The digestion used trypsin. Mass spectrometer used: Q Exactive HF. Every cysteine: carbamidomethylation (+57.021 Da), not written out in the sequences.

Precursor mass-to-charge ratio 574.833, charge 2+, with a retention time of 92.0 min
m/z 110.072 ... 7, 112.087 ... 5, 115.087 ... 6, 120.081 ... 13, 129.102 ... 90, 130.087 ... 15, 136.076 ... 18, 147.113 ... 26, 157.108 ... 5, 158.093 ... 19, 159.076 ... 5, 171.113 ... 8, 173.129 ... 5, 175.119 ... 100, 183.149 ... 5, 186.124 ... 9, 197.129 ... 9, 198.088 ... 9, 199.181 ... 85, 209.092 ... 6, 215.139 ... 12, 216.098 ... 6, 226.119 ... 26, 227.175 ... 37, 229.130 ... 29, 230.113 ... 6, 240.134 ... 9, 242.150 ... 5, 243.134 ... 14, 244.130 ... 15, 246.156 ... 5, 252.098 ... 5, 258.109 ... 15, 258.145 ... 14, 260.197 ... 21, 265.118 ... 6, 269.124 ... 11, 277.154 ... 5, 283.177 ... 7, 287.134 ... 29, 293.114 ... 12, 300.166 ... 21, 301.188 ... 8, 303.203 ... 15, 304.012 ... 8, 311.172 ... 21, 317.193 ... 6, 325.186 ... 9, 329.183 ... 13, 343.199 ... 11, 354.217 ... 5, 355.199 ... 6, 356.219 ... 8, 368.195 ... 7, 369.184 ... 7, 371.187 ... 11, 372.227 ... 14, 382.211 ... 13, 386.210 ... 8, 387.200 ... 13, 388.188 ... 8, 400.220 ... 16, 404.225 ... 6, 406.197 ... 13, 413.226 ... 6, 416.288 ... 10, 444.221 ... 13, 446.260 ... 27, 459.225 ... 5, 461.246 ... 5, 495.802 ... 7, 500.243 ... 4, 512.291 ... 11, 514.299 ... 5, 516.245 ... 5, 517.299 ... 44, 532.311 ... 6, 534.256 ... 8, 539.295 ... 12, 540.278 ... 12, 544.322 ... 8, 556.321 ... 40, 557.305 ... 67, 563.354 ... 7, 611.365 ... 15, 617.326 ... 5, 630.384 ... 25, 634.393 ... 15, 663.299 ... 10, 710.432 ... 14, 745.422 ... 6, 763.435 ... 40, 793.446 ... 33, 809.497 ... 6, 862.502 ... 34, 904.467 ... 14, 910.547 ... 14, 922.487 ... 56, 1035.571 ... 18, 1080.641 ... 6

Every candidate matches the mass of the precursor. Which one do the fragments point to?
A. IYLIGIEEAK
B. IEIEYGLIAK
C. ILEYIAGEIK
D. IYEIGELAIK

Final answer: C, ILEYIAGEIK. b and y ions matched to peaks: 3 for A, 5 for B, 10 for C and 6 for D.

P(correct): 0.99
Interpreted peaks: [(129.102, "y1-H2O"), (130.087, "y1-NH3"), (136.076, "imm Y"), (147.113, "y1"), (199.181, "a2"), (227.175, "b2"), (242.150, "internal-IAG"), (258.109, "internal-AGE"), (260.197, "y2"), (356.219, "b3"), (388.188, "internal-LEY-H2O"), (406.197, "internal-LEY"), (446.260, "y4"), (517.299, "y5"), (630.384, "y6"), (793.446, "y7"), (922.487, "y8"), (1035.571, "y9")]